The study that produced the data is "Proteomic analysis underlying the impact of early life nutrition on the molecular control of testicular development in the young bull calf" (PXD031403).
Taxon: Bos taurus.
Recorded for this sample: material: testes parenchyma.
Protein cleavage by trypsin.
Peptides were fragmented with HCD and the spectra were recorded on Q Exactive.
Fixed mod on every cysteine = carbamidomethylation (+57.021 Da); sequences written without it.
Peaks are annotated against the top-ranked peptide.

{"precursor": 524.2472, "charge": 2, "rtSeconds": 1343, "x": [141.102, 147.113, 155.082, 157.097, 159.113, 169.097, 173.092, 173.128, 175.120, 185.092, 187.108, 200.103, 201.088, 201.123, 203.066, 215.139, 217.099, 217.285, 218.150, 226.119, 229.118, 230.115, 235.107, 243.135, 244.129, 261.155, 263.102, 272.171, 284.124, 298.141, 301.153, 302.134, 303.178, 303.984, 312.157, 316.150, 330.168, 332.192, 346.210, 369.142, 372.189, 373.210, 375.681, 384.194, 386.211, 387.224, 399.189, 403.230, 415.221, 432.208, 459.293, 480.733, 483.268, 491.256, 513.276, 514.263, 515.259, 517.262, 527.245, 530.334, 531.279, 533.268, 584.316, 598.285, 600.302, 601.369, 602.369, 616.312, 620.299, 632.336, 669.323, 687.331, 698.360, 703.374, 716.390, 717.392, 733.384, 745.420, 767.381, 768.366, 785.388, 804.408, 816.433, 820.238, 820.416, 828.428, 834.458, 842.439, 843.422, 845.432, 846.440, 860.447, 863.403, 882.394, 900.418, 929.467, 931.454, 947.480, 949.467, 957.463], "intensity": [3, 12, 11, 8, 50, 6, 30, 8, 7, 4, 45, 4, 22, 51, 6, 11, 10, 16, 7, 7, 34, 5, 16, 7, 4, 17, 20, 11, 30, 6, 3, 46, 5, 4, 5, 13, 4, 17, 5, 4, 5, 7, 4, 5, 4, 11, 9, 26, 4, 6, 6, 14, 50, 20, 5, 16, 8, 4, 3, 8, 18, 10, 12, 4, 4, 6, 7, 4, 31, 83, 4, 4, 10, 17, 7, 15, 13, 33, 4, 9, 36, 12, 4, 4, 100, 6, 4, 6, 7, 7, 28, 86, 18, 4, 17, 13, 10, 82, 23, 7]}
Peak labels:
175.12 → y1
272.17 → y2
386.21 → y3
483.27 → y4
584.32 → y5
698.36 → y6
785.39 → y7
900.42 → y8
263.10 → b2
767.38 → y7-H2O
768.37 → y7-NH3
384.19 → y7-H2O++
882.39 → y8-H2O
235.11 → a2
Leading candidate: FDSNTPNPR (0.90)
Mods: none | Theoretical neutral mass: 1046.4781 Da | Mass error: +1.6 ppm | Matched intensity: 13% | Bond coverage: 8 of 8 | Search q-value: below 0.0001 | Neutral mass: 1046.480 Da | Stretches of unproven order: none
Likely co-fragmented peptide: VSDLTQAANK/2 at m/z 523.78, with y1 147.11, b2 187.11, y2 261.16, b3 302.13, y3 332.19, y4 403.23, b4 415.22, y6 632.34, y7 745.42, y8 860.45, y9 947.48